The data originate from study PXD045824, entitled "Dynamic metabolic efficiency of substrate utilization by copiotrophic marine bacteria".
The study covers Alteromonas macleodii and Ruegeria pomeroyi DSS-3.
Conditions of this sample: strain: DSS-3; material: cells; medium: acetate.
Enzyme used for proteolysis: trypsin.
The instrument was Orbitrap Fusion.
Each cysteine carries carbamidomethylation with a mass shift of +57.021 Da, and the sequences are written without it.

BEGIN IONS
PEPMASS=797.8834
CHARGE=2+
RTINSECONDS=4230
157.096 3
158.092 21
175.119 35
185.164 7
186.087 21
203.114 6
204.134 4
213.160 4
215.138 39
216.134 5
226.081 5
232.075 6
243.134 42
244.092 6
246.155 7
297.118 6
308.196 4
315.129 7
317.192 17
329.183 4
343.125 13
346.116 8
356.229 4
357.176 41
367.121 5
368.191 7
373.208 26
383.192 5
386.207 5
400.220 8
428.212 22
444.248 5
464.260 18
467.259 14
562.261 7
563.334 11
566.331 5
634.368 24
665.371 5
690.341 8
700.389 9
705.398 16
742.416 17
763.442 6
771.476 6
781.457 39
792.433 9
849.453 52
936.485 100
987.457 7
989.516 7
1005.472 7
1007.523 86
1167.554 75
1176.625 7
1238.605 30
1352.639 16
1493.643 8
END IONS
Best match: LENACASGSAAVFAAR (very strong, 99%)
Mods: only the fixed ones
Elemental formula: C66H107N21O23S
Bond coverage: 14 of 15
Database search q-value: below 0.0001
From protein: Thiolase family protein (SPO1013, Q5LUP0)
Protein positions: 79-94
Assigned peaks: y1+ = 175.119, y2+ = 246.155, y3+ = 317.192, y4+ = 464.260, y5+ = 563.334, y6+ = 634.368, y7+ = 705.398, y8+ = 792.433, y9+ = 849.453, y10+ = 936.485, y11+ = 1007.523, y12+ = 1167.554, y13+ = 1238.605, y14+ = 1352.639, b2+ = 243.134, b3+ = 357.176, b4+ = 428.212, y1-NH3+ = 158.092, y11-H2O+ = 989.516, a2+ = 215.138, a3+ = 329.183, a4+ = 400.220, NA internal = 186.087, EN-H2O internal = 226.081, AC internal = 232.075, EN internal = 244.092, ENA-H2O internal = 297.118, ENA internal = 315.129, NAC internal = 346.116